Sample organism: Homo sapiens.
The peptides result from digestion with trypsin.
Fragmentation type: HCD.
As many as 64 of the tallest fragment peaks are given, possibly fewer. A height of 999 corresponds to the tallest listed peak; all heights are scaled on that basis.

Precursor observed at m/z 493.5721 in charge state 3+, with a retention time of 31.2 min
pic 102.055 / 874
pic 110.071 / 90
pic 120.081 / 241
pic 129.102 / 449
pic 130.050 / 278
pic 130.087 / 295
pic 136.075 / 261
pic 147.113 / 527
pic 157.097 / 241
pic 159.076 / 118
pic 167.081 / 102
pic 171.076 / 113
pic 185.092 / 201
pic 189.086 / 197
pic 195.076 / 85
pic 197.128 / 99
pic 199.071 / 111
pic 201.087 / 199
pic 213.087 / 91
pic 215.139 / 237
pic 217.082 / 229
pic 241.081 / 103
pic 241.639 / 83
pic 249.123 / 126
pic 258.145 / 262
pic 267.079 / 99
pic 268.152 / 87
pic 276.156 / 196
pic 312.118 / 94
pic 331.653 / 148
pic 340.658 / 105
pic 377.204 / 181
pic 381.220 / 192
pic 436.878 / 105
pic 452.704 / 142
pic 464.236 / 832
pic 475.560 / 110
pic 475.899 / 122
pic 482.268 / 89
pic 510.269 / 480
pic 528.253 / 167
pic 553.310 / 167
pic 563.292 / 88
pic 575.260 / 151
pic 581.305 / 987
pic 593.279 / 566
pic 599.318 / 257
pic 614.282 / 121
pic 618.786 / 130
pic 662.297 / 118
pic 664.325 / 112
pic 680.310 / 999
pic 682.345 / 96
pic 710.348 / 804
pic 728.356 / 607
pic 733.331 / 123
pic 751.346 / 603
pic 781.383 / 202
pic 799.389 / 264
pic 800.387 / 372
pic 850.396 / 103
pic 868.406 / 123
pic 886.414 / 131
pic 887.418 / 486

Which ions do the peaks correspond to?
y1 +K at 147.113 | y2 +E at 276.156 | y3 +T at 377.204 | y4 +S at 464.236 | y5 +E at 593.279 | y6 +S at 680.310 | y6^2 at 340.658 | y7 +A at 751.346 | y11^2 at 618.786 | b5 at 599.318 | b6 +E at 728.356 | b7 +A at 799.389 | y1-H2O at 129.102 | y1-NH3 at 130.087 | y2-H2O at 258.145 | y5-H2O at 575.260 | y6-H2O at 662.297 | y6-H2O^2 at 331.653 | y7-H2O at 733.331 | b3-H2O at 381.220 | b4-H2O at 510.269 | b5-H2O at 581.305 | b6-H2O at 710.348 | b7-H2O at 781.383 | b8-H2O at 868.406 | a1 at 102.055 | a2 at 215.139 | AS internal at 159.076 | ST-H2O internal at 171.076 | ST internal at 189.086 | SE-H2O internal at 199.071 | EA internal at 201.087 | SE internal at 217.082

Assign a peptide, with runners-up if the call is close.
ELREAEASESTEK (confidence 0.99)

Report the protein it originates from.
Nucleolar complex protein 3 homolog (NOC3L, Q8WTT2), residues 474 to 486.

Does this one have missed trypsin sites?
Missed after R3; count 1.

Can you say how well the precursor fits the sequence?
By calculation the m/z is 493.5705, which means an error of +3.3 ppm.